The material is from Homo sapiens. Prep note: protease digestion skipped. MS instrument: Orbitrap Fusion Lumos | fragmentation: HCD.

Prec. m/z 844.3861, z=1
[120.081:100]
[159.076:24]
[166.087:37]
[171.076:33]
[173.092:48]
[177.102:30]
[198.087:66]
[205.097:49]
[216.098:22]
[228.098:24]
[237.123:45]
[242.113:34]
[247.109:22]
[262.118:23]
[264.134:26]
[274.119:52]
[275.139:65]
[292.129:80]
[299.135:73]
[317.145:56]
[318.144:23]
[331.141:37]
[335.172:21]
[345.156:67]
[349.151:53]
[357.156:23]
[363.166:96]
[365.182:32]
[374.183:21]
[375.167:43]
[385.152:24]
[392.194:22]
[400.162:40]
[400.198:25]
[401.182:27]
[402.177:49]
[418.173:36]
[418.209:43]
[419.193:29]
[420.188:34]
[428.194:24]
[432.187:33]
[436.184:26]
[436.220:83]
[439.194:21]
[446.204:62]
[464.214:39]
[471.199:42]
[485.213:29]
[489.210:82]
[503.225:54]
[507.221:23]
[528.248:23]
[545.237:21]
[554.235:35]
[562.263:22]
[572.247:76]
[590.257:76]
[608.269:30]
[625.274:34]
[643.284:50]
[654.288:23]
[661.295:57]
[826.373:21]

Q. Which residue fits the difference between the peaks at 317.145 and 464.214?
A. The spacing of 147.069 matches phenylalanine (F), whose residue mass is 147.068.

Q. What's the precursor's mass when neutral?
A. The expression (m/z − 1.00728) × 1 evaluates to 843.379 Da.

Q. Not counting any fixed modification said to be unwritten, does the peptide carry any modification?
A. Nope.

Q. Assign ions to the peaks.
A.
* 120.081 = Imm-F
* 363.166 = y4-18
* 436.220 = a5
* 292.129 = SGF internal
* 590.257 = b7-18
* 299.135 = b4-18
* 198.087 = GSA-18 internal
* 446.204 = b5-18
* 661.295 = b8-18
* 317.145 = b4
* 503.225 = b6-18
* 349.151 = SGFG internal
* 274.119 = SGF-18 internal
* 173.092 = b2
* 237.123 = y2
* 464.214 = b5
* 166.087 = y1
* 608.269 = b7
* 528.248 = y5
* 262.118 = GFG internal
* 654.288 = y7-18
* 216.098 = GSA internal
* 826.373 = p-18

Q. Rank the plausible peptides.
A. ATSGFGSAF, 99%

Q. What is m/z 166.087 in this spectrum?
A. The signal at m/z 166.087 corresponds to y1, namely the last residue (F), charge 1+.

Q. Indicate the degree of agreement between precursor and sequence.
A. Calculated m/z 844.3836 implies an error of +3.0 ppm.

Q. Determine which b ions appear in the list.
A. b2, b4, b5 and b7.